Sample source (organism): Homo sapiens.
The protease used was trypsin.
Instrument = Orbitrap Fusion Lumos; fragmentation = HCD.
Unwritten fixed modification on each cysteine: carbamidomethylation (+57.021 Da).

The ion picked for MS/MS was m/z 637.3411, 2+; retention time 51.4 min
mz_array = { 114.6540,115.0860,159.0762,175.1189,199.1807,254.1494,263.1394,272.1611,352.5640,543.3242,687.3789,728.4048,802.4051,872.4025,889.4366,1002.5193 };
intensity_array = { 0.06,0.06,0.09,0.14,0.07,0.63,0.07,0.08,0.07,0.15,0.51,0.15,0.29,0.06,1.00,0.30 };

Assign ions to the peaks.
y1 at 175.1189, y5 at 543.3242, y7 at 687.3789, y8 at 802.4051, y9 at 889.4366, y10 at 1002.5193, b2 at 159.0762, b3 at 272.1611, y9-NH3 at 872.4025, b3-H2O at 254.1494

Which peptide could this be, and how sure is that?
GTLLSDGSPALSR 99%

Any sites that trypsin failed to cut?
The peptide contains none.

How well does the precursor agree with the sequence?
+0.2 ppm, based on a calculated m/z of 637.3410.